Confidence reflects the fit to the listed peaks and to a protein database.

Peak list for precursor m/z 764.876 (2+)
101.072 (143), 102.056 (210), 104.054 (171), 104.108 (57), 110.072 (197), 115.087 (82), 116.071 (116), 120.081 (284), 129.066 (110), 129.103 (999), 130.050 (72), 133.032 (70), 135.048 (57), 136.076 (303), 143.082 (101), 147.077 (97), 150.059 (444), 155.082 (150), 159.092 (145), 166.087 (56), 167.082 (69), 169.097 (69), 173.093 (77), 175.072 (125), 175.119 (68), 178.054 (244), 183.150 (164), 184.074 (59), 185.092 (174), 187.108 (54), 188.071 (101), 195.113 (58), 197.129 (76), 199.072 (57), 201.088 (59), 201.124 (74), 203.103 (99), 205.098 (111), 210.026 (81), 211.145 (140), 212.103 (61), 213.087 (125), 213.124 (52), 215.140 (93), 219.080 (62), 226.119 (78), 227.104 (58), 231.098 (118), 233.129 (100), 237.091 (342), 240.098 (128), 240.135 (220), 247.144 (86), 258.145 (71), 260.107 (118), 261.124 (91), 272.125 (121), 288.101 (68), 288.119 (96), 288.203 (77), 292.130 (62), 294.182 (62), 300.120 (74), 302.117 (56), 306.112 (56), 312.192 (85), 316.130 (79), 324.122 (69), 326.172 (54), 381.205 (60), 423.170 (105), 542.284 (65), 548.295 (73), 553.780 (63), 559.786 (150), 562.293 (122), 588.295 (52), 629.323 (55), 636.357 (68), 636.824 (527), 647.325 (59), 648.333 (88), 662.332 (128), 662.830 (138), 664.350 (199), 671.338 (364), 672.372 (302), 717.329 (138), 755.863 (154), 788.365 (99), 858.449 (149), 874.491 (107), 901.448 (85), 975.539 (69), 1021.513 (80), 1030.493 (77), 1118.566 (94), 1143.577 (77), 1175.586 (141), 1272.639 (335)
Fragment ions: 150.06 = y1 +M, 237.09 = y2 +S, 324.12 = y3 +S, 664.35 = b5, 381.21 = b6^2 +P, 874.49 = b7 +L, 975.54 = b8 +T, 219.08 = y2-H2O, 306.11 = y3-H2O, 647.33 = b5-NH3, 636.36 = a5, 755.86 = p-H2O^2, 101.07 = imm. Q, 102.06 = imm. E, 104.05 = imm. M, 136.08 = imm. Y
Possible peptides: {"KIMQYPLTTESSM": "99%"}
Elemental formula: C66H109N15O22S2
Monoisotopic mass: 1527.7313 Da
Explained intensity: 20%
Backbone bonds with an ion: 7 of 12
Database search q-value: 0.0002

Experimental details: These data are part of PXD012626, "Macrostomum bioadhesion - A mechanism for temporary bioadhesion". The sample derives from Macrostomum lignano. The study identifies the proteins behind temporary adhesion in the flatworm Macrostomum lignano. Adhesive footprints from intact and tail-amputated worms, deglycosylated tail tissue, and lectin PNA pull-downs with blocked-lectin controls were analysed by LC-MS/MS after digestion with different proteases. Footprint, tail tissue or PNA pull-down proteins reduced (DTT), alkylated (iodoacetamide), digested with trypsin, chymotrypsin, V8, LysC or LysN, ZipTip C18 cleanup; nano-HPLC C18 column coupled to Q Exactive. Experimental condition: strain: DV1; material: tail tissue; extract: deglycosylated. Protein digestion was performed with Lys-N. Which instrument and fragmentation? Q Exactive and HCD.